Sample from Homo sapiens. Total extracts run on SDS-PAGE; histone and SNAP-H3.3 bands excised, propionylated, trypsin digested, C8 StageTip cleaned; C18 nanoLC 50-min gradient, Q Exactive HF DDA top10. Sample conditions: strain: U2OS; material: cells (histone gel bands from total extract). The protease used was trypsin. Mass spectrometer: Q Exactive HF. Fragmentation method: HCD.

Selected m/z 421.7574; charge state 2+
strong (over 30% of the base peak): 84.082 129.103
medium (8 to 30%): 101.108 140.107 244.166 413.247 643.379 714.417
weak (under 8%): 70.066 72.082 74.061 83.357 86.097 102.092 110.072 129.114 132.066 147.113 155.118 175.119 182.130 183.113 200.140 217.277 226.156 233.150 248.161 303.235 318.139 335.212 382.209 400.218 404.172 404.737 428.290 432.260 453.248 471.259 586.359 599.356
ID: KAGGTK[+56.0262]PK
Reliability: more likely than not, 65%
Close rivals: none of these [less likely, 35%]
Ion assignments:
147.11: y1
244.17: y2
428.29: y3
586.36: y5
643.38: y6
714.42: y7
200.14: b2
599.36: b6
129.10: y1-H2O
226.16: y2-H2O
182.13: b2-H2O
183.11: b2-NH3
101.11: a1
413.25: parent-NH3++
400.22: GGTK[+56.0262] internal
70.07: imm P
74.06: imm T
84.08: imm K-NH3